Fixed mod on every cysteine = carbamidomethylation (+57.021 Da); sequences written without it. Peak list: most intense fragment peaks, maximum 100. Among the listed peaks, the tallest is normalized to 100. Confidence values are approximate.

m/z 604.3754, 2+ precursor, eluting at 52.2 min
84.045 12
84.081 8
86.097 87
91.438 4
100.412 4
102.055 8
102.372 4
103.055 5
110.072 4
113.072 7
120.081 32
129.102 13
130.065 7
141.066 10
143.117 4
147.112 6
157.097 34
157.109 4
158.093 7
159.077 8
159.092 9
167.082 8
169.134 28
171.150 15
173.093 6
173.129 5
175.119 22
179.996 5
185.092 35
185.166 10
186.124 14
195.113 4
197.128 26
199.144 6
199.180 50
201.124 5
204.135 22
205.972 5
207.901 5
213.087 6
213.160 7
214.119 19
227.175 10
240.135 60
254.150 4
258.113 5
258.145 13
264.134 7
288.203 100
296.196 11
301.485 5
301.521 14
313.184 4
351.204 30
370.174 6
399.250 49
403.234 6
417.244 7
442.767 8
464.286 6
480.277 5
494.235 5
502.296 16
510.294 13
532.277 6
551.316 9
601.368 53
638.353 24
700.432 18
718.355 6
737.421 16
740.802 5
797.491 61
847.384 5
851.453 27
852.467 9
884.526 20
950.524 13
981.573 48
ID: LIPSPVVVDIR, probability 99%
Chemical formula: C56H98N14O15
Monoisotopic mass: 1206.7336 Da
Intensity explained: 57%
Bonds covered: 9 of 10
Neutral mass: 1206.736 Da
Stretches of unproven order: none
Assigned peaks: Imm-L/I = 86.097, int(PS-CO) = 157.097, y1-H2O = 157.109, y1-NH3 = 158.093, int(PS-H2O) = 167.082, int(PV-CO) = 169.134, int(VV-CO) = 171.150, y1 = 175.119, int(PS) = 185.092, int(PV) = 197.128, int(VV) = 199.144, a2 = 199.180, b2 = 227.175, y2 = 288.203, int(PVV) = 296.196, y7++ = 399.250, y3 = 403.234, y8++ = 442.767, y4 = 502.296, int(PVVVD) = 510.294, y5 = 601.368, y6 = 700.432, y7 = 797.491, y8 = 884.526, y9 = 981.573

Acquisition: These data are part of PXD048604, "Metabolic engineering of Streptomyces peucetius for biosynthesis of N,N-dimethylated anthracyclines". Sample from Streptomyces peucetius subsp. caesius. Cleaved with trypsin. Mass spectrometer: Q Exactive HF. Fragmentation method: HCD.